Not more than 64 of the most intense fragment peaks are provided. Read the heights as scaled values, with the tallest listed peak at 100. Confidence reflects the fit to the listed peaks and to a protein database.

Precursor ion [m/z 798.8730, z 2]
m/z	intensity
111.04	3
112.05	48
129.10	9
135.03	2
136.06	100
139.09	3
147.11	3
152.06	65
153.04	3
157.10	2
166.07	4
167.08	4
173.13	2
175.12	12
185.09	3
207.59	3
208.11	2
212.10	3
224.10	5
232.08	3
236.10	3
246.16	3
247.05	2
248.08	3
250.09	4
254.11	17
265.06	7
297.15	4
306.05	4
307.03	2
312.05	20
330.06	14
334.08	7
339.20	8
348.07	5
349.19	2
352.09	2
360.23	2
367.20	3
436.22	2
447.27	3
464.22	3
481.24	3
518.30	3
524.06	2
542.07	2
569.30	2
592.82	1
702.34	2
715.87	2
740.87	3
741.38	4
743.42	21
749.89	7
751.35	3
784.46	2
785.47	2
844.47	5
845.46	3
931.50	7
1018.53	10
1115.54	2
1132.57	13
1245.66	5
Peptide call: S(+79.97)PSLNSSTPQASGKR
Assignment confidence: confident, 98%
Chemical formula: C61H106N21O27P | Precursor mass error: +0.6 ppm | Matched intensity: 28% | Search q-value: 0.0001 | Species: Neurospora crassa | Order not shown by the fragments: S1-P2, P9-Q10, G13-K14
Matched peaks: {"175.12": "y1", "360.23": "y3", "447.27": "y4", "518.30": "y5", "743.42": "y7", "844.47": "y8", "931.50": "y9", "1018.53": "y10", "1132.57": "y11", "1245.66": "y12", "265.06": "b2", "352.09": "b3", "1115.54": "y11-NH3", "167.08": "b2-H3PO4", "247.05": "b2-H2O", "254.11": "b3-H3PO4", "334.08": "b3-H2O", "367.20": "b4-H3PO4", "481.24": "b5-H3PO4", "749.89": "prec-H3PO4 2+", "297.15": "internal PQA", "569.30": "internal PQASGK"}

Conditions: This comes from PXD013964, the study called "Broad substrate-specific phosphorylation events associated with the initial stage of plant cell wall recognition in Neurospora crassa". Sample from Neurospora crassa. Digest: trypsin. Spectra were acquired on Q Exactive.